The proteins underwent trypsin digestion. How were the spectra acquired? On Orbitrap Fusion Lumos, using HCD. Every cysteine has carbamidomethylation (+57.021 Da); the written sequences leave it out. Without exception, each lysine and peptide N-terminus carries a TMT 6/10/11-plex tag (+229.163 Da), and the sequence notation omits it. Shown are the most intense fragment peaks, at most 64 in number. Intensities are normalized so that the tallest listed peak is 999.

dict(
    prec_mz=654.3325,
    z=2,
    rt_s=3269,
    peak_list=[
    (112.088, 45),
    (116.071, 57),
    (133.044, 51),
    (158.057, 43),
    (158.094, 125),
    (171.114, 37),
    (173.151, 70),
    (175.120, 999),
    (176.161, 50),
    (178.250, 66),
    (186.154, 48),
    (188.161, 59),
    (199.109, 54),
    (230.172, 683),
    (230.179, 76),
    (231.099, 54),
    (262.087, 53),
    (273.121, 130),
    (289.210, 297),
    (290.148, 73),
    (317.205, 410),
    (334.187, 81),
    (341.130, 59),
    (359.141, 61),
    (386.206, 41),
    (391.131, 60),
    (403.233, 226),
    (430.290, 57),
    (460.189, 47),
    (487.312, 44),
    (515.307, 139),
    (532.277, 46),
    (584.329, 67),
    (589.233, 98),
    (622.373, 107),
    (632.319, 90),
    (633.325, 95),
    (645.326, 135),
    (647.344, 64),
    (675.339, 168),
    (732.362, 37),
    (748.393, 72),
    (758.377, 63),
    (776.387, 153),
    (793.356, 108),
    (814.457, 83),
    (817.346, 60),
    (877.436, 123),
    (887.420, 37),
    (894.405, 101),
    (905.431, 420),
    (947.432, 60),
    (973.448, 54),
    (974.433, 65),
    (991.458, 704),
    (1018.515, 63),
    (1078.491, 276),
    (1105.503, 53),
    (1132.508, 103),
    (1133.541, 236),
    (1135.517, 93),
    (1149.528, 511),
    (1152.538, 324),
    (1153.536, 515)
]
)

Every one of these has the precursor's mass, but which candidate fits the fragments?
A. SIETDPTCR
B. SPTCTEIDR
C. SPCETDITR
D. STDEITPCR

Which one? B, SPTCTEIDR. The b and y ions that match come to 5 for A, 15 for B, 5 for C and 4 for D.

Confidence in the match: 0.99
Peaks accounted for:
112.088: immonium R-NH3
133.044: immonium C(cam)
158.094: y1-NH3
171.114: int PT-CO
175.120: y1
199.109: int PT
230.172: whole tag
231.099: int TE
262.087: int TC
273.121: y2-NH3
289.210: a1
290.148: y2
317.205: b1
341.130: int PTC-H2O
359.141: int PTC
386.206: y3-NH3
391.131: int CTE
403.233: y3
460.189: int PTCT
487.312: a3
515.307: b3
532.277: y4
589.233: int PTCTE
633.325: y5
645.326: precursor-H2O^2+
647.344: a4
675.339: b4
748.393: a5
758.377: b5-H2O
776.387: b5
793.356: y6
877.436: a6
887.420: b6-H2O
894.405: y7
905.431: b6
973.448: y8-H2O
974.433: y8-NH3
991.458: y8
1018.515: b7
1133.541: b8